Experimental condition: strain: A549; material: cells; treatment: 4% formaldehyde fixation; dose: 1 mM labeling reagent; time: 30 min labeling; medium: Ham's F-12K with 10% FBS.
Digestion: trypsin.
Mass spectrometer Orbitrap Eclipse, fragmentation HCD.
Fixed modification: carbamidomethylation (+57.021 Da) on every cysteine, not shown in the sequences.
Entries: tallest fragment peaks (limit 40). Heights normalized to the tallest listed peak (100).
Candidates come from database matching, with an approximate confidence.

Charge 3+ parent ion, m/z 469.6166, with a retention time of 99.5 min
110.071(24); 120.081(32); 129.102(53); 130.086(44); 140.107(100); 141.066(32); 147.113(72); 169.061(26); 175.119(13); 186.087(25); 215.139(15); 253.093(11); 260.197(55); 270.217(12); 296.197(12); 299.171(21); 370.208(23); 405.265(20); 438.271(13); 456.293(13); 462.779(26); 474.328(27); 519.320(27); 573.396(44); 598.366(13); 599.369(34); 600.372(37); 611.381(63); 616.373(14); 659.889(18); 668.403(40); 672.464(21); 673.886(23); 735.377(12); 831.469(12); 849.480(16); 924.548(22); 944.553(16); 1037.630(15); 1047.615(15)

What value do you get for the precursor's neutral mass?
It is 1405.828 Da, since (m/z − 1.00728) × 3 gives that value.

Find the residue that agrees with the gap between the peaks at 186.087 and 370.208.
Delta = 184.121; match: lysine (K) with propionylation (residue mass 184.121).

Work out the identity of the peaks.
147.113: y1, 260.197: y2, 474.328: y4, 573.396: y5, 672.464: y6, 405.265: y7++, 924.548: y8, 462.779: y8++, 1037.630: y9, 519.320: y9++, 611.381: y10++, 668.403: y11++, 186.087: b2, 370.208: b3, 735.377: b6, 129.102: y1-H2O, 130.086: y1-NH3, 659.889: y11-NH3++, 169.061: b2-NH3, 215.139: internal TI, 253.093: internal DH, 299.171: internal NK[Propionyl], 110.071: Imm-H

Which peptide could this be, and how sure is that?
ANK[Propionyl]LDHVVTIIK (prob. 0.90)

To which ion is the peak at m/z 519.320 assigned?
m/z 519.320 is due to y9++, that is, the last 9 residues (LDHVVTIIK), charge 2+.

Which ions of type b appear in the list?
b2, b3 and b6.

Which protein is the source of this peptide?
Protein arginine N-methyltransferase 1 (PRMT1, Q99873, Homo sapiens), residues 132 to 143.